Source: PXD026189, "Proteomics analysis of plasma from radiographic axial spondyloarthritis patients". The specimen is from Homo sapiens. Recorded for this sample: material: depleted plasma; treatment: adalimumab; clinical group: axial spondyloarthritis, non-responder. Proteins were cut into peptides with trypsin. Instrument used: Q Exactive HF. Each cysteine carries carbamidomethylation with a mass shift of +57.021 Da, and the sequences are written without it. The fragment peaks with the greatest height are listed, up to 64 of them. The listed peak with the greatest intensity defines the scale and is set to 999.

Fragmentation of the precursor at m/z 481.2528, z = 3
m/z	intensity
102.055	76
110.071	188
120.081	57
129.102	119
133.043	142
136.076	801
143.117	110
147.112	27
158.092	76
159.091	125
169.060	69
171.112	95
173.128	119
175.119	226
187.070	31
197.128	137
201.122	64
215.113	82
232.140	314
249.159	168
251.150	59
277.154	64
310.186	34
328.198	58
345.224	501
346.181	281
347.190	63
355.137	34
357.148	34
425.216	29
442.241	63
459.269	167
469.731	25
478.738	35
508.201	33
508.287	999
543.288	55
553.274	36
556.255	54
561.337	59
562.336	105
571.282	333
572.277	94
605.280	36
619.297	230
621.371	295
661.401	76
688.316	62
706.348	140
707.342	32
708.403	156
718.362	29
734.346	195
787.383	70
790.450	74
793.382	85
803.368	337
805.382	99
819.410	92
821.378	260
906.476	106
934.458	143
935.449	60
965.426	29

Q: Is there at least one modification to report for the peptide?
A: Negative.

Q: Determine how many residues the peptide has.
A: The peptide is 12 residues long.

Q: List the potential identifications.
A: ERVGEYSLYIGR
Est. probability: 99%

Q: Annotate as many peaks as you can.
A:
102.06  a1
136.08  immonium Y
143.12  int. IG-CO
158.09  y1-NH3
171.11  int. IG
173.13  int. SL-CO
175.12  y1
201.12  int. SL
215.11  y2-NH3
232.14  y2
249.16  int. LY-CO
277.15  int. LY
328.20  y3-NH3
345.22  y3
425.22  b4-NH3
442.24  b4
508.29  y4
543.29  a5
553.27  b5-H2O
571.28  b5
621.37  y5
706.35  a6
708.40  y6
734.35  b6
793.38  a7
803.37  b7-H2O
821.38  b7
934.46  b8
Probably mixed in: EGWIHTVCINGR/3 at m/z 481.24, with b2 187.07, y3 346.18, y4 459.27, y5 619.30, y6 718.36, y7 819.41